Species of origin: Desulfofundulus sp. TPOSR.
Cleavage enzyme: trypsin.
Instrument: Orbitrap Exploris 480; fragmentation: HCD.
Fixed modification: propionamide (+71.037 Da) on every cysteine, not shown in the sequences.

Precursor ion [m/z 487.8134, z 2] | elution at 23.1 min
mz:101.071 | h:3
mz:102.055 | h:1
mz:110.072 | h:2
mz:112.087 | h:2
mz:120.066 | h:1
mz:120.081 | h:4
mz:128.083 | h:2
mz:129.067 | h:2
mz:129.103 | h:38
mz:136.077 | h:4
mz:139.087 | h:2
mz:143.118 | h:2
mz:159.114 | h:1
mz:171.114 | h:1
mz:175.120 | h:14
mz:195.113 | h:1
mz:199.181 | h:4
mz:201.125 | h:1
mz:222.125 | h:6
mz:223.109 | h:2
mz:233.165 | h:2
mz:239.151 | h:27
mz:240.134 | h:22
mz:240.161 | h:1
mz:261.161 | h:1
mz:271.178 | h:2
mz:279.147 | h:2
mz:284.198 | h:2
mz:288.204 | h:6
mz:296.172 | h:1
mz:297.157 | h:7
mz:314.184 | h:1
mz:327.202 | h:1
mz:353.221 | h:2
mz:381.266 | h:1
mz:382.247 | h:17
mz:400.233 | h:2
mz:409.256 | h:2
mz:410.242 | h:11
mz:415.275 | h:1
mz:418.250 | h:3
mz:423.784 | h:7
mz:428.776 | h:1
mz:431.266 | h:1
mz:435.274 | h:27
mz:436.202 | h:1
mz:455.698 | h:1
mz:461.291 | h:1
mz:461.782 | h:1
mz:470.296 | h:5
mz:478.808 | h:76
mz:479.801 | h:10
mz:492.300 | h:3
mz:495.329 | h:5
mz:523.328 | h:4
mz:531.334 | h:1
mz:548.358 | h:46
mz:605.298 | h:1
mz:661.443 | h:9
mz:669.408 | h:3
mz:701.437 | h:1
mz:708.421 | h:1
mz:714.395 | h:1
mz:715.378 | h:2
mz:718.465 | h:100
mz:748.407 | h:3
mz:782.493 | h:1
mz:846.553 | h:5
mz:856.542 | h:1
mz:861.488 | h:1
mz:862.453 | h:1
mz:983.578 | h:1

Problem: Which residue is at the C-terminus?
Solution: Arginine, symbol R.

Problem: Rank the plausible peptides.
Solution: QKGIIFIR
Estimated probability: 0.99

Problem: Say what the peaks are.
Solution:
ion	m/z
a1	101.07
Imm-R-NH3	112.09
Imm-F	120.08
internal-GI-CO	143.12
internal-GI	171.11
y1	175.12
internal-IF-CO	233.17
b2-H2O	239.15
b2-NH3	240.13
internal-IF	261.16
y2-NH3	271.18
internal-GII	284.20
y2	288.20
b3-H2O	296.17
b3-NH3	297.16
b3	314.18
b4-H2O	409.26
b4-NH3	410.24
y7-NH3²⁺	415.28
y3-NH3	418.25
y7²⁺	423.78
internal-GIIF	431.27
y3	435.27
precursor-H2O²⁺	478.81
b5-NH3	523.33
y4-NH3	531.33
y4	548.36
y5	661.44
b6-H2O	669.41
y6-NH3	701.44
y6	718.47
b7-H2O	782.49
y7	846.55

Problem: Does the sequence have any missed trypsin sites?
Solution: Missed cleavages: 1; C-terminal to K2.

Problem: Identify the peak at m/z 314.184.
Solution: That's b3 at m/z 314.184, in other words the first 3 residues (QKG), charge 1+.

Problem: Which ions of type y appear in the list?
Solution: y1, y2, y3, y4, y5, y6 and y7.

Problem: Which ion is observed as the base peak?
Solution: m/z 718.465: y6, the last 6 residues (GIIFIR), charge 1+.